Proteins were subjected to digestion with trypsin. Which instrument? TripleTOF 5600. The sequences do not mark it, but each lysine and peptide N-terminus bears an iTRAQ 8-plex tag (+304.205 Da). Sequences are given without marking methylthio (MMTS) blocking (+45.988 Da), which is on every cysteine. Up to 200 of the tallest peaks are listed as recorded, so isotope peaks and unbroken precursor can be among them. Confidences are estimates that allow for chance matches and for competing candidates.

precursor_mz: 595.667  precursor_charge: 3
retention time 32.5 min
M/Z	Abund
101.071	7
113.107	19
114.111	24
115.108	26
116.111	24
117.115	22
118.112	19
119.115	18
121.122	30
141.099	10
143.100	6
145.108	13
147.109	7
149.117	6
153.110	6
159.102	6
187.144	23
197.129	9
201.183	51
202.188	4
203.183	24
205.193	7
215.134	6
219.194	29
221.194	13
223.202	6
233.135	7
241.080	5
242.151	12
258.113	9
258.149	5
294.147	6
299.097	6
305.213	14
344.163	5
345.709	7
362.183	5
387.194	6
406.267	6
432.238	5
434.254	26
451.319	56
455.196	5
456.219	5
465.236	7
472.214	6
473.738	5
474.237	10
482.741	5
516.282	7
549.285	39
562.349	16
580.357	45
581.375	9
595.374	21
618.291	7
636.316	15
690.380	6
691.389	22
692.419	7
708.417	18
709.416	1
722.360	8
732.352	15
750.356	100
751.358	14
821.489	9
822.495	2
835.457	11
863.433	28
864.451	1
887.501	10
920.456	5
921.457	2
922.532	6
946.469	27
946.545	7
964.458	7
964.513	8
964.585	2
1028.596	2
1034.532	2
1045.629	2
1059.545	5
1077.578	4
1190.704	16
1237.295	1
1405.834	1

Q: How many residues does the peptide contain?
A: Length: 10 residues.

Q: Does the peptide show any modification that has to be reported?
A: No, there is none to report.

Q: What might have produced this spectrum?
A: EDSNLTLQEK
Conf.: 99%
Close rivals: none in contention

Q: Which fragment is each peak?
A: imm(Q) 101.071, tag reporter 113.107, tag reporter 114.111, tag reporter 115.108, tag reporter 116.111, tag reporter 117.115, tag reporter 118.112, tag reporter 119.115, tag reporter 121.122, LQ internal 242.151, tag ion 305.213, y3-H2O²⁺ 345.709, a1 406.267, b1 434.254, y1 451.319, b2 549.285, y2-H2O 562.349, y2 580.357, b3-H2O 618.291, b3 636.316, y3-NH3 691.389, y3 708.417, y3 isotope 709.416, a4 722.360, b4-H2O 732.352, b4 750.356, b4 isotope 751.358, y4 821.489, y4 isotope 822.495, b5 863.433, y5 922.532, b6-H2O 946.469, b7-H2O 1059.545, b7 1077.578

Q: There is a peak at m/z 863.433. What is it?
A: The annotation at m/z 863.433 is b5, which stands for the first 5 residues (EDSNL), charge 1+.